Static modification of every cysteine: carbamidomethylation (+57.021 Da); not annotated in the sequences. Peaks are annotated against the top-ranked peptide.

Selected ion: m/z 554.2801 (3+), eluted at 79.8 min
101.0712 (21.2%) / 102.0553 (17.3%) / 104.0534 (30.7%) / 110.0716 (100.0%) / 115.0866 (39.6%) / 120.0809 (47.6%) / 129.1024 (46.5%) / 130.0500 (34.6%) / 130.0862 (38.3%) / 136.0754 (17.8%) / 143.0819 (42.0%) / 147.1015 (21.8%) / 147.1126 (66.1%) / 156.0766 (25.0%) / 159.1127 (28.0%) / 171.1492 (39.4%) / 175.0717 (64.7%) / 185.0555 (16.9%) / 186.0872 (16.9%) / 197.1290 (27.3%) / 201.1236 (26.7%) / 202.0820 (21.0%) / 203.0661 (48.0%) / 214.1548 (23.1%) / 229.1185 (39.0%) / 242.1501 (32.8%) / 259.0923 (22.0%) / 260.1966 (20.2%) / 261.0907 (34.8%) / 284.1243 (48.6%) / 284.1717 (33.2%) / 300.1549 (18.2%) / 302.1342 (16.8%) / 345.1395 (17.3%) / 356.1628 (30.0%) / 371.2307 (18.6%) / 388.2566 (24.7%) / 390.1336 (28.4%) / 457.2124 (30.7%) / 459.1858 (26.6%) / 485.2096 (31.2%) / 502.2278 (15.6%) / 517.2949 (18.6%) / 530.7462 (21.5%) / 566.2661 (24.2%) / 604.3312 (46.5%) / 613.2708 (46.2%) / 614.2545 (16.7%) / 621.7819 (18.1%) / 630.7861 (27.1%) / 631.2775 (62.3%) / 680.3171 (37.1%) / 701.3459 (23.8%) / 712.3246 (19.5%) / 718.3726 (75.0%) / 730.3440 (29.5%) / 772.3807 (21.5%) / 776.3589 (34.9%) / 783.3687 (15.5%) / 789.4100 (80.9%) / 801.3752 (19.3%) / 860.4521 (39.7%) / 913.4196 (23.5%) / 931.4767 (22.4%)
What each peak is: 101.0712 a1+; 102.0553 immonium E; 104.0534 immonium M; 115.0866 internal-AA-CO; 129.1024 y1-H2O+; 130.0862 y1-NH3+; 143.0819 internal-AA; 147.1126 y1+; 186.0872 internal-AN; 201.1236 internal-EV-CO; 202.0820 internal-NS; 214.1548 a2+; 229.1185 internal-EV; 242.1501 b2+; 259.0923 internal-EE; 260.1966 y2+; 261.0907 internal-ME; 300.1549 internal-EVA; 345.1395 internal-SEQ; 356.1628 b3-NH3+; 371.2307 y3-NH3+; 388.2566 y3+; 390.1336 internal-MEE; 459.1858 internal-NSEQ; 485.2096 b4-NH3+; 502.2278 b4+; 517.2949 y4+; 604.3312 y5+; 613.2708 b5-H2O+; 614.2545 b5-NH3+; 631.2775 b5+; 701.3459 y6-NH3+; 712.3246 b6-H2O+; 718.3726 y6+; 730.3440 b6+; 772.3807 y7-NH3+; 783.3687 b7-H2O+; 789.4100 y7+; 801.3752 b7+; 860.4521 y8+; 931.4767 y9+
Sequence: QLMEEVAAANSEQIK
Assignment confidence: near certain
Modified residues: none
Molecular formula: C69H117N19O26S
Calculated monoisotopic mass: 1659.8138 Da
Mass error: +2.8 ppm
Intensity explained: 62%
Cleavages seen: 12 of 14
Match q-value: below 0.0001
Source protein: Cilia- and flagella-associated protein 45 (CFAP45, A8I9E8)
Residues: 266-280
Organism: Chlamydomonas reinhardtii
Measured neutral mass: 1659.818 Da

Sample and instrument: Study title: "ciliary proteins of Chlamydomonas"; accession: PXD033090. Sample species: Chlamydomonas reinhardtii. The sample: strain: 21gr (CC-1690, mt+); genotype: wild type; material: cilia. The protease here was trypsin. Precursors were fragmented using HCD; instrument: Q Exactive HF.